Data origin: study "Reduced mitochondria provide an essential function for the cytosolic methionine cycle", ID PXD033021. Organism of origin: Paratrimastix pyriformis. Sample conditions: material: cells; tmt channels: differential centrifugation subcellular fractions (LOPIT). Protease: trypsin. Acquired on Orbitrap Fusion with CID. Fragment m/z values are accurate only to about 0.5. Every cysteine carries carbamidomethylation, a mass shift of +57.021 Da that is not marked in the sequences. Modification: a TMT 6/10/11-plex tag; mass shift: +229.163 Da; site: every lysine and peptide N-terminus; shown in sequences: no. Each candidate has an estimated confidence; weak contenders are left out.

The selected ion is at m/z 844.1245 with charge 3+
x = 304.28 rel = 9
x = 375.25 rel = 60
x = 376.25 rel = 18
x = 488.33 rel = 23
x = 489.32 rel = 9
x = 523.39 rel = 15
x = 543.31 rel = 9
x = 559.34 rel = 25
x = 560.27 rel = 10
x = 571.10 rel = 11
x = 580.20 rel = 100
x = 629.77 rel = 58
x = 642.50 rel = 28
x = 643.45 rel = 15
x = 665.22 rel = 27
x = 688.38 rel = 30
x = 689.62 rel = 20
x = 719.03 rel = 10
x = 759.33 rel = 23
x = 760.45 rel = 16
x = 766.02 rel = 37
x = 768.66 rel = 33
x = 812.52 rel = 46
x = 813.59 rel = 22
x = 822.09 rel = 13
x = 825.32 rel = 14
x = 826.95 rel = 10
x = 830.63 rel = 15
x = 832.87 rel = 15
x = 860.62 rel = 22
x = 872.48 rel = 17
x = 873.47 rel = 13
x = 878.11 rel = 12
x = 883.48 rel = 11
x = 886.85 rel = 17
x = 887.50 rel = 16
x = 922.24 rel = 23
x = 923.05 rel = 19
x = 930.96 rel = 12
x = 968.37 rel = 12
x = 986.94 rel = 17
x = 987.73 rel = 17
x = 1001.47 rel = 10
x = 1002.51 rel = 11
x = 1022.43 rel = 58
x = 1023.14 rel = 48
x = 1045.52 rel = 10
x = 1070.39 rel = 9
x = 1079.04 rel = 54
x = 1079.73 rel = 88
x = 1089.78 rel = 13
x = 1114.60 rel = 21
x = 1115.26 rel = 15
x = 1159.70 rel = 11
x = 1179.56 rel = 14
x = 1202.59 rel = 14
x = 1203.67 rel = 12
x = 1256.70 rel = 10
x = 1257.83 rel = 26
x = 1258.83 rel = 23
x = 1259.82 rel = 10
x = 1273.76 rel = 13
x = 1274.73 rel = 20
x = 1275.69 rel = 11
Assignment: TVLVSSDNLVANSELAEAIAER
Certainty: firm
Other contenders: nothing close
Theoretical neutral mass: 2529.3489 Da
Precursor mass error: +1.1 ppm
Bonds covered: 13 of 21
Protein's organism: Paratrimastix pyriformis
Measured neutral mass: 2529.352 Da
Annotation: {"375.25": "y3", "1022.43": "b18(2+)", "1079.04": "b19(2+)", "688.38": "y6", "642.50": "b4", "665.22": "b11(2+)", "1257.83": "b10", "559.34": "y5", "1258.83": "b10 13C", "922.24": "b16(2+)", "488.33": "y4", "759.33": "y7", "1114.60": "b20(2+)", "376.25": "y3 13C", "886.85": "b15(2+)", "872.48": "y8", "643.45": "b4 13C", "1202.59": "y11", "1273.76": "y12", "1203.67": "y11 13C", "560.27": "y5 13C", "1045.52": "b8", "1001.47": "y9", "304.28": "y2", "489.32": "y4 13C", "543.31": "b3"}